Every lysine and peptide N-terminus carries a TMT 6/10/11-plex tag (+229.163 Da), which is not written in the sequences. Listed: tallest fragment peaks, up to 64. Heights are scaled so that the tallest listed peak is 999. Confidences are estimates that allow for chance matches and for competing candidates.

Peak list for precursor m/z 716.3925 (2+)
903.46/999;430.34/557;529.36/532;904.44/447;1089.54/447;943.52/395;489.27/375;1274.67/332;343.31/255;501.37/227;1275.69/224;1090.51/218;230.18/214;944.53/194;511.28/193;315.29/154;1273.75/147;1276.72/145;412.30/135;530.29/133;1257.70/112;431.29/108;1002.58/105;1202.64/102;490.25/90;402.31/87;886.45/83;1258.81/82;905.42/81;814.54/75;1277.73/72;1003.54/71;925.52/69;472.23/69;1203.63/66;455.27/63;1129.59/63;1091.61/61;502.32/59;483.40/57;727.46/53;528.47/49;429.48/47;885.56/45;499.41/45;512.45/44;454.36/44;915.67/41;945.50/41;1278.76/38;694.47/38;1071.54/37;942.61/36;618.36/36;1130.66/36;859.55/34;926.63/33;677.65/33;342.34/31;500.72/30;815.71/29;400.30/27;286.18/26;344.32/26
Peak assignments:
489.27 → y3 +WQR
618.36 → y4 +E
903.46 → y7 +PTS
1002.58 → y8 +V
1089.54 → y9 +S
343.31 → b1 +L
430.34 → b2 +S
529.36 → b3 +V
727.46 → b5 +PT
814.54 → b6 +S
943.52 → b7 +E
1129.59 → b8 +W
1257.70 → b9 +Q
286.18 → y2-NH3
472.23 → y3-NH3
885.56 → y7-H2O
886.45 → y7-NH3
1071.54 → y9-H2O
412.30 → b2-H2O
511.28 → b3-H2O
925.52 → b7-H2O
315.29 → a1
402.31 → a2
501.37 → a3
431.29 → b2+i
490.25 → y3+i
512.45 → b3-H2O+i
530.29 → b3+i
815.71 → b6+i
904.44 → y7+i
926.63 → b7-H2O+i
944.53 → b7+i
1003.54 → y8+i
1090.51 → y9+i
1130.66 → b8+i
1258.81 → b9+i
Call: LSVPTSEWQR [very high]
Mods: only the fixed ones
Mass error: -1.1 ppm
Matched intensity: 75%
Bond coverage: 8 of 9
Residues whose order the peaks leave open: P4-T5

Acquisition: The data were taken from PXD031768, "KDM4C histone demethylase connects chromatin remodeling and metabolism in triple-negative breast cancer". This sample is of Homo sapiens origin. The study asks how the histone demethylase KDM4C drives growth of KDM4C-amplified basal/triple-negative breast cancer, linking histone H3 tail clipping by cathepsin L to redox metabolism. Proteolytic enzyme: trypsin. Peptides were fragmented with CID and the spectra were recorded on LTQ Orbitrap Velos. The fragment scans are low resolution (about ±0.5 m/z).